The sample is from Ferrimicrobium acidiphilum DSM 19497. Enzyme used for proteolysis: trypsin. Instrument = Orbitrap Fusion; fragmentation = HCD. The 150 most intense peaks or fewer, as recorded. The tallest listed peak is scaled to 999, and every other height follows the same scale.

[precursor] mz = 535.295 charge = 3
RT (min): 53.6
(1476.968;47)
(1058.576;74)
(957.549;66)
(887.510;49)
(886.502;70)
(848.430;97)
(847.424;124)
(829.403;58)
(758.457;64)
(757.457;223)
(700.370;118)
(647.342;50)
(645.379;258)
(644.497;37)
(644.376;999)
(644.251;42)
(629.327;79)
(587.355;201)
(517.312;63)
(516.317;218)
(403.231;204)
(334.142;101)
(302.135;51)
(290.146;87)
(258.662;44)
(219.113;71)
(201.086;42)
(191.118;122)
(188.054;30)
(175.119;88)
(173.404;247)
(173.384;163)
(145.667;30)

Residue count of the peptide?
Its length is 15 residues.

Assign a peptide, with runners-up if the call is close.
  AFDVLTAEIGALLDR, 99%

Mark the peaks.
175.119 y1, 191.118 a2, 201.086 int(AE), 219.113 b2, 258.662 y4^2, 290.146 y2, 302.135 int(TAE), 334.142 b3, 403.231 y3, 516.317 y4, 587.355 y5, 629.327 b6-H2O, 644.376 y6, 645.379 y6 iso1, 647.342 b6, 700.370 b7-H2O, 757.457 y7, 758.457 y7 iso1, 829.403 b8-H2O, 847.424 b8, 848.430 b8 iso1, 886.502 y8, 887.510 y8 iso1, 957.549 y9, 1058.576 y10